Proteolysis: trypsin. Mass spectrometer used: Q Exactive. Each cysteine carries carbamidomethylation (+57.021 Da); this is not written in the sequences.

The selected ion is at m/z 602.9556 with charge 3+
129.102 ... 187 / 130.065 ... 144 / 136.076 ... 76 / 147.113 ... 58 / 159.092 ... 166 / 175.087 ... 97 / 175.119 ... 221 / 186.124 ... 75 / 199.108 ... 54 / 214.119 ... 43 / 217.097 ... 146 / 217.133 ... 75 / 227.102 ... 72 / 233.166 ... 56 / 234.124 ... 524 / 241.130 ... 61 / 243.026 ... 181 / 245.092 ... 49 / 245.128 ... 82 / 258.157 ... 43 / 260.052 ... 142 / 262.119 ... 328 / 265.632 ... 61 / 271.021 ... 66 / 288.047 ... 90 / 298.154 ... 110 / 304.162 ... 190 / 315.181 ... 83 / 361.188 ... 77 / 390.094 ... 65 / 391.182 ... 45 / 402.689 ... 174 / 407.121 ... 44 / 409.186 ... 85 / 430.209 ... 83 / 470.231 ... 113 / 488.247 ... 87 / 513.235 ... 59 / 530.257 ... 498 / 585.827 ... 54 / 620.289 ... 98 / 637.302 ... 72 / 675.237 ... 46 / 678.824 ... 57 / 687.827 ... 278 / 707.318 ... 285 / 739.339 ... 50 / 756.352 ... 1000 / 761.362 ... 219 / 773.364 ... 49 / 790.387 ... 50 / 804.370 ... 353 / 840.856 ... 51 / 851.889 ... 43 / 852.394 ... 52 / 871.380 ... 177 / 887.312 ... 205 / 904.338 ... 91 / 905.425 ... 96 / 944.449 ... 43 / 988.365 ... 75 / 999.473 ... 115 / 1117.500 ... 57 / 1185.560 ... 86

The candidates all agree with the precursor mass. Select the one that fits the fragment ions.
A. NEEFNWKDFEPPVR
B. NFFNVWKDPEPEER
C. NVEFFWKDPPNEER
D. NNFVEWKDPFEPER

Choose B, NFFNVWKDPEPEER. Matched b and y ions per candidate: 2 for A, 12 for B, 5 for C and 4 for D.

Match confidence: 99%
What each peak is: [(175.12, "y(1)"), (304.16, "y(2)"), (530.26, "y(4)"), (265.63, "y(4)++"), (756.35, "y(6)"), (871.38, "y(7)"), (999.47, "y(8)"), (1185.56, "y(9)"), (773.36, "y(12)++"), (262.12, "b(2)"), (409.19, "b(3)"), (687.83, "b(11)++"), (513.24, "y(4)-NH3"), (245.09, "b(2)-NH3"), (678.82, "b(11)-H2O++"), (234.12, "a(2)"), (186.12, "int(NV-CO)"), (199.11, "int(PE-CO)"), (214.12, "int(NV)"), (227.10, "int(PE)"), (315.18, "int(WK)"), (361.19, "int(FNV)"), (430.21, "int(WKD)"), (159.09, "imm. W")]